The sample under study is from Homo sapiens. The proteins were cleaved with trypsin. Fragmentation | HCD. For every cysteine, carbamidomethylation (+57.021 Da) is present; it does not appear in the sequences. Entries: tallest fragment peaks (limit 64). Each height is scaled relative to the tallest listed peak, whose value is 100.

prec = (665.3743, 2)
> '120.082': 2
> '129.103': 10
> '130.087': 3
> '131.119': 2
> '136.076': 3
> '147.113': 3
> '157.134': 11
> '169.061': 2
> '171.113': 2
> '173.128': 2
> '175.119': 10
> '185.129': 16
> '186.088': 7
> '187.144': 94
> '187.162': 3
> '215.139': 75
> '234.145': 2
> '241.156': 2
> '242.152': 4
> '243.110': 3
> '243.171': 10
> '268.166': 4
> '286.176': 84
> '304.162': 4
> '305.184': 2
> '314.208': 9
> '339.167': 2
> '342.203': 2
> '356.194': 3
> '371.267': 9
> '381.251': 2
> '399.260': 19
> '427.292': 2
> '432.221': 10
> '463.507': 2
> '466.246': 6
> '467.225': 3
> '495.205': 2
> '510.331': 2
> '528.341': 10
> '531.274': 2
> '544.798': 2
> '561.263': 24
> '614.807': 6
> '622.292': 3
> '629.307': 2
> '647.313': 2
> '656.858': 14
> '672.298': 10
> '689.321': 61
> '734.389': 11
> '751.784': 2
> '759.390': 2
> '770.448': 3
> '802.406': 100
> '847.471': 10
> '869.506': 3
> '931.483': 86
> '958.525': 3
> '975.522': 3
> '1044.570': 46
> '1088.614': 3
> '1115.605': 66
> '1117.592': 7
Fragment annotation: int. LA-CO 157.13 | y1 175.12 | int. LA 185.13 | a2 187.14 | b2 215.14 | b3-H2O 268.17 | b3 286.18 | y2 304.16 | a4 371.27 | b4-H2O 381.25 | b4 399.26 | y3 432.22 | y7++ 466.25 | b5-NH3 510.33 | y4 561.26 | p-NH3++ 656.86 | y5-H2O 672.30 | y7 931.48 | y8 1044.57 | y9 1115.61
Sequence: TLALKLQ(+0.98)EQER [very high, 99%]
Calculated monoisotopic mass: 1328.7300 Da
Error: +3.1 ppm
Matched intensity: 65%
From protein: Guanylate-binding protein 2 (GBP2, P32456)
Location: 547-557
Taxon: Homo sapiens
Stretches of unproven order: T1-L2, K5-Q7